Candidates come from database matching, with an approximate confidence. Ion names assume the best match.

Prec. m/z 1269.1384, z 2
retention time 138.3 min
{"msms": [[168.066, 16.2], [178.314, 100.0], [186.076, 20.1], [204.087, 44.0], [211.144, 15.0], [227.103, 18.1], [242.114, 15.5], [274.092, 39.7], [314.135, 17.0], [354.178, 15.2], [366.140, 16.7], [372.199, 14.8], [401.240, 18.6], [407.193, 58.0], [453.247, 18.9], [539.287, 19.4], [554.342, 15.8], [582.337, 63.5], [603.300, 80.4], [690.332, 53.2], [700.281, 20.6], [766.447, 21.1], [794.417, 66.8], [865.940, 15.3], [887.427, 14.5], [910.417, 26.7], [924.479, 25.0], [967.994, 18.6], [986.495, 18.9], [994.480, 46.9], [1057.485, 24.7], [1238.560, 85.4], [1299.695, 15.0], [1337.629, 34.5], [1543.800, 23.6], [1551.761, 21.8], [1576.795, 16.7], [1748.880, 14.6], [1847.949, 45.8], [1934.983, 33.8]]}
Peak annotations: {"603.300": "y6", "794.417": "b8", "582.337": "b6", "690.332": "y7", "994.480": "b10", "1847.949": "b18", "1934.983": "b19", "924.479": "b18++", "1543.800": "y15", "967.994": "b19++", "227.103": "int PE", "314.135": "int SPE", "1576.795": "b15", "554.342": "a6", "865.940": "b17-H2O++", "211.144": "int PI", "372.199": "b4", "1748.880": "b17"}
Peptide: RSGAPIPDPCPPFLQTAVSPESSAL, 0.90
Modifications: none | Formula: C112H177N29O36S | Error: -0.4 ppm | Protein match: Glutathione hydrolase 6 (GGT6, Q6P531) | Residues: 329-353 | Organism: Homo sapiens | Order not fixed by the main ion series: R1-A4, P5-I6, P7-D8, P9-C10, P11-Q15, T16-A17, P20-L25

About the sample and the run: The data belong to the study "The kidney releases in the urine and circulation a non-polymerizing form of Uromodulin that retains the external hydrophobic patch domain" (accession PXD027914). Sample from Homo sapiens. The sample: method: Orbitrap Fusion Lumos, chymotrypsin digest, EThcD. Protein digestion was performed with chymotrypsin. Acquired with HCD fragmentation.